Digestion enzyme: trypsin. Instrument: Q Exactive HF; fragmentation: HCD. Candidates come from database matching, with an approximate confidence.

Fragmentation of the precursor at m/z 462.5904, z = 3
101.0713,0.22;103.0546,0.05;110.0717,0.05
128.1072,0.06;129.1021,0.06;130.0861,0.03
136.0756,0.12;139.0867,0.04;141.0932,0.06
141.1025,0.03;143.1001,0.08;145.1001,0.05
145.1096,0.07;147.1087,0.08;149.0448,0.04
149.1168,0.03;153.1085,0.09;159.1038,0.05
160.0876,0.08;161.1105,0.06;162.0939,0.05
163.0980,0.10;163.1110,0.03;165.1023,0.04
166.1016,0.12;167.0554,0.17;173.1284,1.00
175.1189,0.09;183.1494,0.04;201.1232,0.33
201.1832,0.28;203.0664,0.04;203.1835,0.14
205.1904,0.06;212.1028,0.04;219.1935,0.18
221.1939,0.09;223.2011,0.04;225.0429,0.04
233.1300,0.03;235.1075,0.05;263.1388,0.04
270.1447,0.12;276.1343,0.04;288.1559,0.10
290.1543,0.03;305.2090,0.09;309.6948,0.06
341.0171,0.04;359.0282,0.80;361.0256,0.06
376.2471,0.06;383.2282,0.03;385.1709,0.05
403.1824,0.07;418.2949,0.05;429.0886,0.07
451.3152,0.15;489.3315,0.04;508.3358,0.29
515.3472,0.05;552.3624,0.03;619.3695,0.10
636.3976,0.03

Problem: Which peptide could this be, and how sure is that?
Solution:
  TVSLSDFQGK(itraq8) (0.99)

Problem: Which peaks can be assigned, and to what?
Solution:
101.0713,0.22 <imm Q>;103.0546,0.05 <n/a>;110.0717,0.05 <n/a>
128.1072,0.06 <n/a>;129.1021,0.06 <n/a>;130.0861,0.03 <n/a>
136.0756,0.12 <n/a>;139.0867,0.04 <n/a>;141.0932,0.06 <n/a>
141.1025,0.03 <n/a>;143.1001,0.08 <n/a>;145.1001,0.05 <n/a>
145.1096,0.07 <n/a>;147.1087,0.08 <n/a>;149.0448,0.04 <n/a>
149.1168,0.03 <n/a>;153.1085,0.09 <n/a>;159.1038,0.05 <n/a>
160.0876,0.08 <n/a>;161.1105,0.06 <n/a>;162.0939,0.05 <n/a>
163.0980,0.10 <n/a>;163.1110,0.03 <n/a>;165.1023,0.04 <n/a>
166.1016,0.12 <n/a>;167.0554,0.17 <n/a>;173.1284,1.00 <a2+>
175.1189,0.09 <n/a>;183.1494,0.04 <n/a>;201.1232,0.33 <b2+>
201.1832,0.28 <n/a>;203.0664,0.04 <n/a>;203.1835,0.14 <n/a>
205.1904,0.06 <n/a>;212.1028,0.04 <n/a>;219.1935,0.18 <n/a>
221.1939,0.09 <n/a>;223.2011,0.04 <n/a>;225.0429,0.04 <n/a>
233.1300,0.03 <n/a>;235.1075,0.05 <n/a>;263.1388,0.04 <n/a>
270.1447,0.12 <b3-H2O+>;276.1343,0.04 <n/a>;288.1559,0.10 <b3+>
290.1543,0.03 <n/a>;305.2090,0.09 <n/a>;309.6948,0.06 <n/a>
341.0171,0.04 <n/a>;359.0282,0.80 <n/a>;361.0256,0.06 <n/a>
376.2471,0.06 <n/a>;383.2282,0.03 <b4-H2O+>;385.1709,0.05 <n/a>
403.1824,0.07 <internal SLSD>;418.2949,0.05 <n/a>;429.0886,0.07 <n/a>
451.3152,0.15 <y1+>;489.3315,0.04 <n/a>;508.3358,0.29 <y2+>
515.3472,0.05 <n/a>;552.3624,0.03 <n/a>;619.3695,0.10 <y3-NH3+>
636.3976,0.03 <y3+>

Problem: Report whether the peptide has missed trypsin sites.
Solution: Missed sites: 0.

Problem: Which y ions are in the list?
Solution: y1, y2 and y3.